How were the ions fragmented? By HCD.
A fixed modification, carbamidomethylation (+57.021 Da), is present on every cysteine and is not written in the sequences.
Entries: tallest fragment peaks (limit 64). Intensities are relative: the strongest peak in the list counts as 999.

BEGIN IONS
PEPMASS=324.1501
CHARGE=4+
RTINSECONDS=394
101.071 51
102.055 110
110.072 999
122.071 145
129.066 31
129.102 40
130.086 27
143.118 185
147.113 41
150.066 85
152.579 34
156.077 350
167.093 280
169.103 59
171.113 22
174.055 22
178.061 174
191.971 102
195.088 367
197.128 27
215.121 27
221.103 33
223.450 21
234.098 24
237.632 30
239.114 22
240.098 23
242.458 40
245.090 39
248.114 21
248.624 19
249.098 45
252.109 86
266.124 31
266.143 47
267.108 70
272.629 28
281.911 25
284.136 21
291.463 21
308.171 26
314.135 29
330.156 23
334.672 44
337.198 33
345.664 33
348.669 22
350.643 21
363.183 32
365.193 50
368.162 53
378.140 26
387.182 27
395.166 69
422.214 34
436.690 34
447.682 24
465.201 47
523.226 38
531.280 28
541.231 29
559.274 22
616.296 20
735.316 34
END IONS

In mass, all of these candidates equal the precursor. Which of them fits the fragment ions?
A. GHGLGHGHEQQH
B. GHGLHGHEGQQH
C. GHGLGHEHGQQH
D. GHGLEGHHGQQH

A, peptide GHGLGHGHEQQH. b and y ions matched in the spectrum: 14 for A, 10 for B, 12 for C and 6 for D.

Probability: 0.99
Labelled peaks: 156.077 y1; 284.136 y2; 541.231 y4; 735.316 y6; 368.162 y6++; 436.690 y7++; 291.463 y7+++; 465.201 y8++; 195.088 b2; 252.109 b3; 365.193 b4; 422.214 b5; 559.274 b6; 616.296 b7; 266.124 y2-H2O; 267.108 y2-NH3; 395.166 y3-NH3; 523.226 y4-H2O; 234.098 b3-H2O; 167.093 a2; 337.198 a4; 531.280 a6; 143.118 int GL-CO; 171.113 int GL; 308.171 int HGL; 101.071 imm(Q); 102.055 imm(E); 110.072 imm(H)